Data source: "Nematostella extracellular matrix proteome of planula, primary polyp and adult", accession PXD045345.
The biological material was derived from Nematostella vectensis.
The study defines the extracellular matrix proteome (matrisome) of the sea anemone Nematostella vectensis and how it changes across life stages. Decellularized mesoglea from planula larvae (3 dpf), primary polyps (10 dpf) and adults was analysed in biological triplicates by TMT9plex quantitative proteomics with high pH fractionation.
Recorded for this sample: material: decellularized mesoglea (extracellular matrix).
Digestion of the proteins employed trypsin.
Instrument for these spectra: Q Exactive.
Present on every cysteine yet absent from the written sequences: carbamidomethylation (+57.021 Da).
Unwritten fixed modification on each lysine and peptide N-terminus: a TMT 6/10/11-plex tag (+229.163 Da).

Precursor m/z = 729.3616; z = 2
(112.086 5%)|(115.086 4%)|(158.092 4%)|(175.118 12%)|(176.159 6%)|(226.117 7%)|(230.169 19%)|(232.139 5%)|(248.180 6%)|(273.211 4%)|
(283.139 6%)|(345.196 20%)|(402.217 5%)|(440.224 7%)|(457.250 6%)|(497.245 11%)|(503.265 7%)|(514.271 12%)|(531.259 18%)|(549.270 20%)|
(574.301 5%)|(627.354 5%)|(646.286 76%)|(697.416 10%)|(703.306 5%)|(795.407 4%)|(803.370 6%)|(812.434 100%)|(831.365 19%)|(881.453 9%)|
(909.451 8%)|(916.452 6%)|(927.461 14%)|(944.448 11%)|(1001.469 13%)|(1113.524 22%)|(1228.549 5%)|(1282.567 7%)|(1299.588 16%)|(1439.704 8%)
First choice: DGEN(deam)GQIGPQGR - 99%
Mods: deamidation on N4; Molecular formula: C56[13C]4H97N18[15N]O23; Calculated monoisotopic mass: 1456.7109 Da; Error: -1.6 ppm; Intensity explained: 80%; Cleavages seen: 10 of 11; Observed mass: 1456.709 Da; Order taken from the database: P9-Q10
Matched peaks:
imm R-NH3: 112.086
y1-NH3: 158.092
y1: 175.118
internal PQ: 226.117
intact tag: 230.169
y2: 232.139
internal GPQ: 283.139
b1: 345.196
b2: 402.217
y4-NH3: 440.224
y4: 457.250
y5-NH3: 497.245
a3: 503.265
y5: 514.271
b3: 531.259
y6: 627.354
b4: 646.286
b5: 703.306
y8-NH3: 795.407
a6: 803.370
y8: 812.434
b6: 831.365
a7: 916.452
y9: 927.461
b7: 944.448
b8: 1001.469
y11: 1113.524